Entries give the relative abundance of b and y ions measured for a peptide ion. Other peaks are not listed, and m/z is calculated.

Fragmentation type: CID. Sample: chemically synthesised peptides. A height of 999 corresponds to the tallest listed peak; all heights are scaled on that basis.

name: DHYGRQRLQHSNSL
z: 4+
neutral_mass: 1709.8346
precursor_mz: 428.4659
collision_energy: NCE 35
mz: [127.0502, 132.1019, 210.4312, 219.1339, 237.0926, 253.0931, 253.1174, 279.1375, 305.1511, 315.1432, 333.1768, 342.8458, 343.1668, 385.5320, 399.7089, 416.1565, 420.2089, 431.2183, 432.5691, 460.2289, 473.1779, 477.7594, 486.9235, 513.7650, 527.2540, 541.7887, 557.2678, 577.7943, 629.2791, 646.3238, 648.3500, 685.3264, 689.8398, 746.8613, 757.3376, 798.4105, 798.4111]
rel_int: [1, 76, 2, 100, 1, 62, 62, 2, 3, 16, 12, 3, 3, 15, 84, 53, 999, 12, 1, 172, 4, 13, 114, 4, 82, 7, 6, 113, 2, 86, 3, 3, 21, 11, 1, 4, 4]
assignment: ["b2^2", "y1", "b5^3", "y2", "b4^2", "b2", "b6^3", "y5^2", "b7^3", "b5^2", "y3", "b8^3", "y6^2", "b9^3", "y7^2", "b3", "y4", "b10^3", "y11^3", "b11^3", "b4", "y8^2", "y12^3", "b8^2", "b13^3", "y9^2", "y5", "b9^2", "b5", "b10^2", "y11^2", "y6", "b11^2", "b12^2", "b6", "y7", "y13^2"]

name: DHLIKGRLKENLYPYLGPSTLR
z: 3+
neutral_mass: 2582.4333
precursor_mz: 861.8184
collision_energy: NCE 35
mz: [240.1343, 253.0931, 287.1714, 288.2030, 304.1818, 332.6925, 366.1772, 372.2242, 389.2507, 410.7430, 453.7558, 467.2851, 476.2827, 479.2613, 502.2822, 531.3326, 573.3355, 583.8138, 595.8538, 607.3562, 630.3569, 640.3559, 652.8753, 664.3777, 697.3774, 709.4174, 743.4410, 761.8986, 790.9490, 820.4788, 825.9461, 839.4754, 882.4882, 906.5043, 921.0071, 933.5629, 960.5387, 977.5491, 989.0494, 1003.5571, 1053.0969, 1054.5862, 1061.6578, 1098.1022, 1109.6389, 1148.6261, 1166.6205, 1190.7004, 1205.1681, 1234.7104, 1279.7045, 1304.7433, 1393.7474, 1417.8274, 1522.7900, 1580.8907, 1650.8850, 1677.9435, 1841.0068]
rel_int: [1, 36, 1, 2, 1, 1, 123, 3, 2, 1, 2, 1, 4, 50, 25, 16, 41, 33, 27, 10, 153, 2, 26, 2, 10, 92, 79, 10, 999, 16, 22, 65, 6, 51, 44, 16, 9, 154, 147, 924, 197, 55, 12, 2, 214, 11, 284, 7, 12, 3, 16, 3, 20, 11, 8, 22, 1, 1, 1]
assignment: ["b4^2", "b2", "y5^2", "y2", "b5^2", "b6^2", "b3", "y7^2", "y3", "b7^2", "y8^2", "b8^2", "y4", "b4", "y9^2", "b9^2", "y5", "y10^2", "b10^2", "b5", "y6", "y11^2", "b11^2", "b6", "y12^2", "b12^2", "y7", "y13^2", "b13^2", "b7", "y14^2", "b14^2", "y15^2", "y8", "b15^2", "b8", "y16^2", "b16^2", "y17^2", "y9", "y18^2", "b18^2", "b9", "b19^2", "y19^2", "b20^2", "y10", "b10", "b21^2", "y21^2", "y11", "b11", "y12", "b12", "y13", "b13", "y14", "b14", "b15"]

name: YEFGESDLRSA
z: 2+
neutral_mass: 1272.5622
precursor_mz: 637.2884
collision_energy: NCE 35
mz: [177.0870, 281.1532, 293.1132, 324.6692, 333.1881, 389.1905, 440.1816, 446.2722, 491.2354, 497.2031, 549.2485, 555.7567, 561.2991, 592.7646, 626.2457, 648.3311, 713.2777, 777.3737, 828.3046, 834.3952, 941.3887, 981.4636, 1097.4899, 1110.5062, 1184.5219]
rel_int: [1, 1, 496, 1, 116, 4, 113, 271, 436, 41, 217, 19, 143, 108, 77, 375, 30, 144, 82, 452, 53, 999, 103, 21, 1]
assignment: ["y2", "y5^2", "b2", "y6^2", "y3", "y7^2", "b3", "y4", "y9^2", "b4", "b9^2", "y10^2", "y5", "b10^2", "b5", "y6", "b6", "y7", "b7", "y8", "b8", "y9", "b9", "y10", "b10"]

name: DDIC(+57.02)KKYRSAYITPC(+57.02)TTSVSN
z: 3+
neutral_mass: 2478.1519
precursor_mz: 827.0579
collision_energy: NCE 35
mz: [231.0612, 316.6391, 319.1612, 344.1452, 406.1932, 462.2182, 504.1759, 507.2409, 540.2687, 583.7848, 608.2886, 619.3033, 632.2708, 700.8350, 757.3770, 760.3658, 768.3193, 778.8723, 807.9009, 856.4272, 860.4040, 865.3720, 923.4291, 924.4515, 936.4426, 966.4197, 986.9664, 1037.4902, 1068.5143, 1079.5038, 1079.5303, 1081.0062, 1125.0563, 1130.5405, 1166.5623, 1174.0565, 1182.5697, 1237.5994, 1242.5671, 1313.6042, 1400.6362, 1400.6627, 1513.7468, 1556.7373, 1614.7944]
rel_int: [1, 1, 12, 6, 11, 2, 11, 14, 7, 9, 12, 46, 11, 74, 416, 33, 43, 16, 636, 21, 9, 206, 15, 14, 68, 115, 122, 192, 19, 15, 15, 216, 12, 999, 20, 291, 5, 4, 7, 1, 2, 2, 9, 1, 6]
assignment: ["b2", "b5^2", "y3", "b3", "y4", "b7^2", "b4", "y5", "b8^2", "b9^2", "y6", "b10^2", "b5", "b11^2", "b12^2", "b6", "y7", "y14^2", "b13^2", "b14^2", "y15^2", "y8", "b7", "y16^2", "b15^2", "y9", "b16^2", "b17^2", "y18^2", "y10", "b8", "b18^2", "y19^2", "b19^2", "b9", "b20^2", "y20^2", "b10", "y11", "y12", "y13", "b11", "b12", "y14", "b13"]

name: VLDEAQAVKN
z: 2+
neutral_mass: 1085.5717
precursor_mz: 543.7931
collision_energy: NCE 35
mz: [213.1598, 261.1557, 328.1867, 360.2242, 431.2613, 437.7169, 457.2293, 477.7664, 494.2589, 528.2664, 559.3198, 630.3569, 656.3250, 727.3621, 759.3995, 826.4305, 874.4265, 954.5255, 987.5106]
rel_int: [124, 401, 54, 74, 90, 14, 42, 134, 35, 37, 52, 79, 103, 123, 72, 999, 535, 137, 29]
assignment: ["b2", "y2", "b3", "y3", "y4", "y8^2", "b4", "b9^2", "y9^2", "b5", "y5", "y6", "b6", "b7", "y7", "b8", "y8", "b9", "y9"]

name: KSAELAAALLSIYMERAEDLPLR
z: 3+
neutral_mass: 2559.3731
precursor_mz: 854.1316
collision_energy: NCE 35
mz: [265.1526, 287.1714, 288.2030, 307.1870, 336.1898, 385.2558, 407.2269, 416.2140, 428.2504, 485.2774, 498.3398, 528.3084, 529.2980, 600.3351, 613.3668, 615.3190, 666.3821, 671.3723, 742.4094, 753.3927, 796.9087, 813.4465, 855.4935, 874.4742, 909.9927, 945.5113, 968.5775, 969.5476, 974.5140, 981.0298, 1016.5484, 1032.0275, 1055.6095, 1073.0905, 1088.5696, 1098.5902, 1137.6117, 1168.6936, 1173.1304, 1193.6379, 1216.6464, 1229.6307, 1331.7570, 1392.6940, 1462.7974, 1505.7781, 1591.8400, 1592.8101]
rel_int: [1, 8, 40, 5, 6, 27, 4, 21, 6, 43, 761, 19, 44, 54, 63, 30, 14, 65, 92, 75, 133, 87, 6, 41, 143, 248, 74, 64, 72, 161, 399, 999, 35, 140, 59, 17, 125, 24, 125, 54, 601, 15, 16, 42, 5, 3, 11, 7]
assignment: ["b5^2", "b3", "y2", "y5^2", "b7^2", "y3", "y7^2", "b4", "b9^2", "y8^2", "y4", "b11^2", "b5", "b6", "y5", "y10^2", "b13^2", "b7", "y6", "y12^2", "y13^2", "y7", "b9", "b16^2", "y15^2", "y16^2", "b10", "y8", "b18^2", "y17^2", "y18^2", "b19^2", "b11", "y19^2", "b20^2", "y9", "y20^2", "b12", "y21^2", "b22^2", "y22^2", "y10", "b13", "y11", "b14", "y12", "b15", "y13"]

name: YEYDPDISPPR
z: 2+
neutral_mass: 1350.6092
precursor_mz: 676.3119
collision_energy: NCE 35
mz: [272.1717, 293.1132, 369.2245, 391.2138, 448.7273, 456.1765, 456.2565, 530.2589, 569.3406, 571.2035, 594.7802, 668.2562, 684.3675, 781.4203, 783.2832, 896.3672, 896.4472, 983.3993, 1059.5105, 1080.4520, 1177.5048, 1188.5531]
rel_int: [16, 424, 375, 60, 3, 624, 624, 45, 67, 516, 15, 51, 35, 999, 58, 793, 793, 410, 878, 14, 7, 19]
assignment: ["y2", "b2", "y3", "y7^2", "y8^2", "b3", "y4", "y9^2", "y5", "b4", "y10^2", "b5", "y6", "y7", "b6", "b7", "y8", "b8", "y9", "b9", "b10", "y10"]

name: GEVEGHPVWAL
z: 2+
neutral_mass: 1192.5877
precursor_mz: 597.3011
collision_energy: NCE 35
mz: [187.0713, 203.1390, 286.1397, 389.2183, 390.2136, 403.1956, 415.1823, 472.2038, 488.2867, 496.2352, 504.2691, 531.7538, 568.7904, 585.3395, 609.2627, 706.3155, 722.3984, 779.4199, 805.3839, 908.4625, 991.4632, 1007.5309, 1062.5004]
rel_int: [18, 68, 22, 96, 14, 1, 32, 3, 2, 43, 149, 999, 13, 57, 46, 4, 7, 85, 208, 72, 253, 37, 164]
assignment: ["b2", "y2", "b3", "y3", "y7^2", "b8^2", "b4", "b5", "y4", "b9^2", "y9^2", "b10^2", "y10^2", "y5", "b6", "b7", "y6", "y7", "b8", "y8", "b9", "y9", "b10"]